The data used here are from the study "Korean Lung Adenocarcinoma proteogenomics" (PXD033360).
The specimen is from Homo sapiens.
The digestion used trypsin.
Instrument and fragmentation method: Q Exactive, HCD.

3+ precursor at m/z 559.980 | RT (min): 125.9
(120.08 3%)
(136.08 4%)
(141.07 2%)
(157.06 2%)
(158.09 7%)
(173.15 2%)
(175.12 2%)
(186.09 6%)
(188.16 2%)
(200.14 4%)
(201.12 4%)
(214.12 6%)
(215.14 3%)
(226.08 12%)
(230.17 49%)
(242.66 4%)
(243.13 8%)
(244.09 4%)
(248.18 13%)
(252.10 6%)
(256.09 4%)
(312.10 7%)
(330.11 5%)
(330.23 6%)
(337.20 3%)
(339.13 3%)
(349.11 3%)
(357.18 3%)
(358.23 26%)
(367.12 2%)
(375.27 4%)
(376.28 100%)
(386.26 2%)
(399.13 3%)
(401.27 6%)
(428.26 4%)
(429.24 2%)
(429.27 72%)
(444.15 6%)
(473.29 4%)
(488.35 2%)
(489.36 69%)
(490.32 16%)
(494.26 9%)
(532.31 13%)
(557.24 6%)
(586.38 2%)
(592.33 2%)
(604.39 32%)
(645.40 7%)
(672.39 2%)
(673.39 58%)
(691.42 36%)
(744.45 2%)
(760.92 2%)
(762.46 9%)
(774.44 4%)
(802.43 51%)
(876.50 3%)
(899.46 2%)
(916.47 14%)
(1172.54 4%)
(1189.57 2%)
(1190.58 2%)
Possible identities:
1. (+229.16)-QAMLENASDIK(+229.16) | 0.99
Modified residues: a TMT 6/10/11-plex tag on the N-terminus and a TMT 6/10/11-plex tag on K11; Molecular formula: C66[13C]8H126N16[15N]2O23S; Bond coverage: 9 of 10; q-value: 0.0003; Residues the ladder does not order: M3-L4
Fragment ions:
(120.08 3%) ?
(136.08 4%) ?
(141.07 2%) ?
(157.06 2%) ?
(158.09 7%) internal-NA-CO
(173.15 2%) ?
(175.12 2%) ?
(186.09 6%) internal-NA
(188.16 2%) ?
(200.14 4%) ?
(201.12 4%) ?
(214.12 6%) ?
(215.14 3%) internal-LE-CO
(226.08 12%) internal-EN-H2O
(230.17 49%) cleaved tag
(242.66 4%) ?
(243.13 8%) internal-LE
(244.09 4%) internal-EN
(248.18 13%) ?
(252.10 6%) ?
(256.09 4%) ?
(312.10 7%) ?
(330.11 5%) ?
(330.23 6%) a1
(337.20 3%) ?
(339.13 3%) ?
(349.11 3%) ?
(357.18 3%) internal-LEN
(358.23 26%) b1
(367.12 2%) ?
(375.27 4%) ?
(376.28 100%) y1
(386.26 2%) ?
(399.13 3%) ?
(401.27 6%) a2
(428.26 4%) ?
(429.24 2%) ?
(429.27 72%) b2
(444.15 6%) ?
(473.29 4%) ?
(488.35 2%) ?
(489.36 69%) y2
(490.32 16%) ?
(494.26 9%) ?
(532.31 13%) a3
(557.24 6%) ?
(586.38 2%) y3-H2O
(592.33 2%) ?
(604.39 32%) y3
(645.40 7%) a4
(672.39 2%) ?
(673.39 58%) b4
(691.42 36%) y4
(744.45 2%) y5-H2O
(760.92 2%) ?
(762.46 9%) y5
(774.44 4%) a5
(802.43 51%) b5
(876.50 3%) y6
(899.46 2%) b6-NH3
(916.47 14%) b6
(1172.54 4%) b9-NH3
(1189.57 2%) b9
(1190.58 2%) b9 13C